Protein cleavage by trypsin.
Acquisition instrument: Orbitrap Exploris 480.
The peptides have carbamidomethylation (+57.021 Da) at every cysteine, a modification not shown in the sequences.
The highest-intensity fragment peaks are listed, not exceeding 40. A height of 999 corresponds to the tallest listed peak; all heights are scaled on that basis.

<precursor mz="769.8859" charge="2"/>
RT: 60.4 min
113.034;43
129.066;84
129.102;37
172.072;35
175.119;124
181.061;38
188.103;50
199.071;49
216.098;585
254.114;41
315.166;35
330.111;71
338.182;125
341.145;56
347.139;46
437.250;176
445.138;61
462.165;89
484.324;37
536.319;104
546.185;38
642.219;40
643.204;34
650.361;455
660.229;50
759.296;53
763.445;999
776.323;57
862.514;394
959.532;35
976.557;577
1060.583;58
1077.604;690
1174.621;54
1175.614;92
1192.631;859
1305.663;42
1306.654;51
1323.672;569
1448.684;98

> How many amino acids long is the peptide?
Peptide length = 13 residues.

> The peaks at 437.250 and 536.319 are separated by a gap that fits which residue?
Gap 99.069: valine (V), residue mass 99.068.

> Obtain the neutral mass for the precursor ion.
1537.757 Da = 2 × (m/z − 1.00728).

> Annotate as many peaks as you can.
y1 (175.119), a2 (188.103), b2-NH3 (199.071), b2 (216.098), internal TNV (315.166), b3-NH3 (330.111), y2 (338.182), b3 (347.139), y3 (437.250), b4-NH3 (445.138), b4 (462.165), y4 (536.319), b5-NH3 (546.185), y5 (650.361), b6-NH3 (660.229), b7-NH3 (759.296), y6 (763.445), b7 (776.323), y7 (862.514), y8-NH3 (959.532), y8 (976.557), y9-NH3 (1060.583), y9 (1077.604), y10-H2O (1174.621), y10-NH3 (1175.614), y10 (1192.631), y11-H2O (1305.663), y11-NH3 (1306.654), y11 (1323.672)

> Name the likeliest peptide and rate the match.
TNMDTNVINVVYR (confidence 99%)

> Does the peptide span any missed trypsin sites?
There are none.

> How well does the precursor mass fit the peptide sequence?
We calculate m/z 769.8852, so the error is +0.9 ppm.

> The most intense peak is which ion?
m/z 763.445 = y6; the last 6 residues (INVVYR), charge 1+.